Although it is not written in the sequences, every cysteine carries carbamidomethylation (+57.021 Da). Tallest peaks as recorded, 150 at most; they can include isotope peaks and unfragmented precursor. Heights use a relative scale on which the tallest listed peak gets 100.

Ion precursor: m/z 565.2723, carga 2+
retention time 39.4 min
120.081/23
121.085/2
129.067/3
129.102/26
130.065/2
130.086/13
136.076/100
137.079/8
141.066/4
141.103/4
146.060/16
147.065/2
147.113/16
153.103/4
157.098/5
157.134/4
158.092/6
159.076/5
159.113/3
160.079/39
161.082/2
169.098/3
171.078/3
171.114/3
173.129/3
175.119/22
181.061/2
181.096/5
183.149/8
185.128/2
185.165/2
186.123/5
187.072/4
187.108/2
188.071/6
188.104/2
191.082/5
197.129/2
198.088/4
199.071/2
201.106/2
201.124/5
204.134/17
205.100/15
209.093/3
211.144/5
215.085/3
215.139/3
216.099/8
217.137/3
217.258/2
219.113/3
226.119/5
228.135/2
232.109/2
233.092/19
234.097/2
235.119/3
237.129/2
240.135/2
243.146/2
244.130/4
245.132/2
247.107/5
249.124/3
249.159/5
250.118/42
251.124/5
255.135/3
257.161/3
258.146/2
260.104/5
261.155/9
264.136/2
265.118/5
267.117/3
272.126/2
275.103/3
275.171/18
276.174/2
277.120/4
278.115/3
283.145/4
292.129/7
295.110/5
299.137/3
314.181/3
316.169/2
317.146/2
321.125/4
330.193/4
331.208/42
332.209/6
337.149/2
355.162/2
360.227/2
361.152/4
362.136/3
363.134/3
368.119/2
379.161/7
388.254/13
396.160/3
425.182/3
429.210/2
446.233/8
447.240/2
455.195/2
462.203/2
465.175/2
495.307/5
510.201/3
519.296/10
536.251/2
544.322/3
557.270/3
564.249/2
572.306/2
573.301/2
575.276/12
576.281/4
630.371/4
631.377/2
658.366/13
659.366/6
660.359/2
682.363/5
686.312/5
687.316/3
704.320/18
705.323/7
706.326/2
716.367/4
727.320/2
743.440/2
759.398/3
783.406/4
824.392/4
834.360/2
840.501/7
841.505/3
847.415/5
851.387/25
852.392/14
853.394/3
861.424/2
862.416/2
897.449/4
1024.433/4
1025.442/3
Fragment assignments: 147.113 y1 +K, 204.134 y2 +G, 275.171 y3 +A, 388.254 y4 +L, 519.296 y5 +M, 682.363 y6 +Y, 783.406 y7 +T, 897.449 y8 +N, 233.092 b2 +MT, 129.102 y1-H2O, 130.086 y1-NH3, 186.123 y2-H2O, 187.108 y2-NH3, 257.161 y3-H2O, 258.146 y3-NH3, 215.085 b2-H2O, 205.100 a2, 316.169 internal MLA, 317.146 internal TNT, 361.152 internal NTY-H2O, 379.161 internal NTY, 396.160 internal TYM, 510.201 internal NTYM, 136.076 imm(Y), 137.079 imm(Y)+i, 234.097 b2+i, 276.174 y3+i
Call: MTNTYMLAGK
Reliability: secure, 99%
Elemental formula: C48H80N12O15S2; Theoretical neutral mass: 1128.5308 Da; Precursor mass error: -0.6 ppm; Explained intensity: 32%; Bonds covered: 8 of 9; Protein: Modulator of DNA gyrase (tldD, B4EX37); Protein positions: 363-372; Taxon: Proteus mirabilis; Neutral mass: 1128.530 Da; Stretches of unproven order: M1-T2
Probably mixed in: NYFEEDGVR [z=2] - 175.119 y1, 278.115 b2, 331.208 y3, 425.182 b3, 446.233 y4, 575.276 y5, 704.320 y6, 851.387 y7

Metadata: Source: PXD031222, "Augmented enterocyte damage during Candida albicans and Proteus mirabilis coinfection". Organisms in this study: Candida albicans and Proteus mirabilis HI4320. Sample conditions: strain: HI4320; medium: KBM cell culture medium; treatment: none (unconditioned medium); time: 5 h. Proteolysis was carried out with trypsin. Mass spectrometer: Q Exactive HF.